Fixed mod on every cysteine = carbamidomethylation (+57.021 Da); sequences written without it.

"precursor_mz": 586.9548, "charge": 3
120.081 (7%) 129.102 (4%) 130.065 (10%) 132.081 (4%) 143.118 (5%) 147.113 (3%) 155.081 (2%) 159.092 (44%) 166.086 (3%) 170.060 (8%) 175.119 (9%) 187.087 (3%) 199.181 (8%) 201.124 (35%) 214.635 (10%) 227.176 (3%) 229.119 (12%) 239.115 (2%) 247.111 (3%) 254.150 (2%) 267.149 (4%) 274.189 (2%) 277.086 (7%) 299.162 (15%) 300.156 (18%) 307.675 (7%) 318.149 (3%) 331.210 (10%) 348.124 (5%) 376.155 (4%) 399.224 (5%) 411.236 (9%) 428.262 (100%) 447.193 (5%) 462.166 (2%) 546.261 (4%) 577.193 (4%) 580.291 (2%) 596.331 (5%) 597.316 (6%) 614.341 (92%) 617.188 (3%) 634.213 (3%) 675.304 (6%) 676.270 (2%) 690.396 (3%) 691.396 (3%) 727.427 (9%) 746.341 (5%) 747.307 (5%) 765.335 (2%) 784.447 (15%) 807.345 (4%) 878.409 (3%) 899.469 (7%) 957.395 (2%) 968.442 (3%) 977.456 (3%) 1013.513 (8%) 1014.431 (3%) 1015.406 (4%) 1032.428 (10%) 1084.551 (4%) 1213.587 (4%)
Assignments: y1 175.119; y2 274.189; y3 331.210; y4 428.262; y4++ 214.635; y5 614.341; y5++ 307.675; y6 727.427; y7 784.447; y8 899.469; y9 1013.513; y10 1084.551; b2 229.119; b3 300.156; b4 399.224; b5 546.261; b6 675.304; b7 746.341; b10 1032.428; y4-NH3 411.236; y5-NH3 597.316; y5-NH3++ 299.162; b9-H2O 957.395; b10-H2O 1014.431; b10-NH3 1015.406; a2 201.124; internal PG 155.081; internal VM[+15.9949] 247.111; internal PGV 254.150; internal M[+15.9949]E 277.086; internal AVM[+15.9949] 318.149; internal M[+15.9949]EA 348.124; internal VM[+15.9949]E 376.155; internal AVM[+15.9949]E 447.193; internal M[+15.9949]EAN 462.166; immonium W 159.092
Candidate peptides:
1. DLAVM[+15.9949]EANDGIWPGVR (high, 99%)
Mass error: +1.1 ppm; Matched intensity: 81%; Bond coverage: 14 of 15; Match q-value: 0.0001; Protein: GYF domain-containing protein (KIW84_076767, A0A9D4VXE0); Residues: 377-392; Measured neutral mass: 1757.843 Da; Order taken from the database: D1-L2

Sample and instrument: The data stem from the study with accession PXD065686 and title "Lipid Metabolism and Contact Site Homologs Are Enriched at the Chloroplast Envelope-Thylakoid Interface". The sample under study is from Lathyrus oleraceus. Sample details: material: chloroplast membrane fraction; extract: sucrose gradient membrane fraction, in-gel tryptic digest. Protease for the digest: trypsin. Mass spectrometer used: Orbitrap Eclipse.